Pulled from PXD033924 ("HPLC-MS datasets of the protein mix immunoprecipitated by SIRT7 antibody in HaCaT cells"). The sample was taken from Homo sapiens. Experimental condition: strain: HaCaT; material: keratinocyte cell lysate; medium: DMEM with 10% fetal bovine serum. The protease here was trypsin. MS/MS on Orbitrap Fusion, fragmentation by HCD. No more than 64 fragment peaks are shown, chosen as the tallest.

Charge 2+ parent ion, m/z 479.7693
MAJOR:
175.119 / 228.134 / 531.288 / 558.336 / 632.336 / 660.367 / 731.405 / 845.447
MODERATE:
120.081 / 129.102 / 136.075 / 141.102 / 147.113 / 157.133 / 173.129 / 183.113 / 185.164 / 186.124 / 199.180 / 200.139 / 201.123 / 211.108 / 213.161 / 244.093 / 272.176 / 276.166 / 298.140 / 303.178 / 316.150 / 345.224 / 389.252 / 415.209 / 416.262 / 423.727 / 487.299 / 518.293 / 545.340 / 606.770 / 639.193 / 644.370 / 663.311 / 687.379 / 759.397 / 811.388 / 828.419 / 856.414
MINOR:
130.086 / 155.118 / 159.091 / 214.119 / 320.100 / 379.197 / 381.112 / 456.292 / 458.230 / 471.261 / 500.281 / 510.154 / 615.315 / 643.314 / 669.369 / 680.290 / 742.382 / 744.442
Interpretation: INVNEITR, high
Modifications: none
Molecular formula: C40H71N13O14
Monoisotopic mass: 957.5243 Da
Matched intensity: 43%
Protein: Probable ATP-dependent RNA helicase DDX10 (DDX10, Q13206)
Residues: 63-70
Precursor neutral mass: 957.524 Da
Order taken from the database: none
Annotation: 175.119: y1; 186.124: NV-CO internal; 200.139: a2; 211.108: b2-NH3; 214.119: NV internal; 228.134: b2; 244.093: NE internal; 276.166: y2; 389.252: y3; 471.261: precursor-NH3++; 500.281: y4-H2O; 518.293: y4; 615.315: y5-NH3; 632.336: y5; 731.405: y6; 828.419: y7-NH3; 845.447: y7